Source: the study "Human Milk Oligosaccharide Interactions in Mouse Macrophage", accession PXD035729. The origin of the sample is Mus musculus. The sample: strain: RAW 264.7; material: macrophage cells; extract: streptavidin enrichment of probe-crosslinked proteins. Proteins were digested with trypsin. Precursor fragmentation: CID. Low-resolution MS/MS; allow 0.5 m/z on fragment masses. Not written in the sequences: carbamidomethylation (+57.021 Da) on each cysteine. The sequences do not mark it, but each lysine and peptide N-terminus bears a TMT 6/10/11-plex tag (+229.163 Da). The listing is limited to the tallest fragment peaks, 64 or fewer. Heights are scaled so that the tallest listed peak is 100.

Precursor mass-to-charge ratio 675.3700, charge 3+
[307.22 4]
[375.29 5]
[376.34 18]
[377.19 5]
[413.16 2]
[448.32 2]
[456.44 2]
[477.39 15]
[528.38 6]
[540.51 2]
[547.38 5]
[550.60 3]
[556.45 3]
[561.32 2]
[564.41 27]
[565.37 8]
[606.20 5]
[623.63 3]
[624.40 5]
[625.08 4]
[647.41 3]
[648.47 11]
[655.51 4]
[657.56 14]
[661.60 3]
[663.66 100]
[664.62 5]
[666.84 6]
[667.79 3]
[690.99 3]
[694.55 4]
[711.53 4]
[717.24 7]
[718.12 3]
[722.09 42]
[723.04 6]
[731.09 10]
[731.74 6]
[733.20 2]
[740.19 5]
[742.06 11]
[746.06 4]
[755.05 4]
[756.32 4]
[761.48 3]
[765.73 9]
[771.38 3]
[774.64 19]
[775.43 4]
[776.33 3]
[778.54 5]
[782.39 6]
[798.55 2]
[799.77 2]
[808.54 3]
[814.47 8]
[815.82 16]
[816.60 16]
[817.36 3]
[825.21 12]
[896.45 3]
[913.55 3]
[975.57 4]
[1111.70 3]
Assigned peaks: y1 (376.34), y2 (477.39), y3 (564.41), y4 (711.53), y5 (798.55), y6 (913.55), b2 (456.44), b5 (814.47), b8 (1111.70), b10++ (657.56), b11++ (731.09), b12++ (774.64), b13++ (825.21), b10-H2O++ (648.47), b11-H2O++ (722.09), b12-H2O++ (765.73), b13-H2O++ (815.82), y1 M+1 (377.19), y3 M+1 (565.37)
Possible identities:
1. IIDNEPSIDSFSTK - 99%
Modifications: only the fixed ones
Elemental formula: C84[13C]8H148N18[15N]2O30
Monoisotopic mass: 2023.0879 Da
Precursor mass error: +0.1 ppm
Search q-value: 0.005
Protein match: ATP-dependent translocase ABCB1 (Abcb1b, P06795)
Location: 367-380
Precursor neutral mass: 2023.088 Da